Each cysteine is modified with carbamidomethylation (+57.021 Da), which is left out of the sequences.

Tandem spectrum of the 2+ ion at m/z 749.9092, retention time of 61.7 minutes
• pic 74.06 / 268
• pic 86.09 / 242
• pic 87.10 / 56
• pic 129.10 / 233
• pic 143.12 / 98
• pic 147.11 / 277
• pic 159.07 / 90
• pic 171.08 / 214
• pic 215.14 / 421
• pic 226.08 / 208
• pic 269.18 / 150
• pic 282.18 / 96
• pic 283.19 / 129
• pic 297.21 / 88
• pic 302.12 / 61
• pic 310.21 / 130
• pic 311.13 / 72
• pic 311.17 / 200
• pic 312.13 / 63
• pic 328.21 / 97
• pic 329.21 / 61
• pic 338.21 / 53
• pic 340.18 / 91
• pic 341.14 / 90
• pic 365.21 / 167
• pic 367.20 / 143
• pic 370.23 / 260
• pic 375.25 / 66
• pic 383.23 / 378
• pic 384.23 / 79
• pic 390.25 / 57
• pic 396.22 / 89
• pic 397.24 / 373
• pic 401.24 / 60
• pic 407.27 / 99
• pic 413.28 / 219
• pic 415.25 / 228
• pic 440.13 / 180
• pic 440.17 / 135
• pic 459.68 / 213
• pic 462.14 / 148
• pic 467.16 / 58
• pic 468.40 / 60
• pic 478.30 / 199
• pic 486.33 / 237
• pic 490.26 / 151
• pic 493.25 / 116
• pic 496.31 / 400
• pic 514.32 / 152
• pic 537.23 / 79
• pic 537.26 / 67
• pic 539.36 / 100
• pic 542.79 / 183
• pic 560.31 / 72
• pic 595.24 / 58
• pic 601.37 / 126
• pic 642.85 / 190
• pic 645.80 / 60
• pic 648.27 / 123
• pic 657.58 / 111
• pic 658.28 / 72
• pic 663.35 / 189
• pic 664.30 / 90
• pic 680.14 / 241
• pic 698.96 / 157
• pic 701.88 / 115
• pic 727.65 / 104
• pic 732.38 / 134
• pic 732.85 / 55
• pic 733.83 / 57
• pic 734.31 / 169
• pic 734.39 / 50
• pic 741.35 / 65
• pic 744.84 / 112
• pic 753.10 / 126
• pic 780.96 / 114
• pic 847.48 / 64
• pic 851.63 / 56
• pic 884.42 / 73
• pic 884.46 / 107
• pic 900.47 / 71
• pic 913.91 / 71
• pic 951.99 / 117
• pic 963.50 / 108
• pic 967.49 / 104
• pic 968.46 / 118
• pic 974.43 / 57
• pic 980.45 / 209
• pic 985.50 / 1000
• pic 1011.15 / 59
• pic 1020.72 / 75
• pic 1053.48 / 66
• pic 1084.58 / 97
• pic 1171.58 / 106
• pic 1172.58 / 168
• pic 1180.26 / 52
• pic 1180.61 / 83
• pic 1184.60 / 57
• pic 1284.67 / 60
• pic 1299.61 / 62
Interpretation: ITISVPNVDEGNLK
Confidence in the match: 90%
Chemical formula: C65H111N17O23; Mass error: -0.0 ppm; Intensity explained: 33%; Backbone bonds with an ion: 6 of 13; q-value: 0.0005; Protein: Putative splicing factor 3A subunit 1 (L484_014978, W9SAG2); Residues: 726-739; Measured neutral mass: 1497.804 Da; Stretches of unproven order: I1-T2, P6-D9, E10-L13
Fragment assignments: L/I immonium at 86.09, y1-H2O+ at 129.10, y1+ at 147.11, b2+ at 215.14, b3-H2O+ at 310.21, b4-H2O+ at 397.24, internal-TISV at 401.24, b4+ at 415.25, y9++ at 493.25, b5-H2O+ at 496.31, b5+ at 514.32, y10++ at 542.79, y5+ at 560.31, y12++ at 642.85, y9-H2O+ at 967.49, y9-NH3+ at 968.46, y9+ at 985.50, y10+ at 1084.58, y11+ at 1171.58, y12+ at 1284.67

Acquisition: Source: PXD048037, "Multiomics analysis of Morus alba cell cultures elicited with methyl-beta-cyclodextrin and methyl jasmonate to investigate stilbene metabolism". Sample organism: Morus alba. Protein cleavage by trypsin. For these measurements the instrument was 6550 iFunnel Q-TOF LC/MS and fragmentation was done by CID.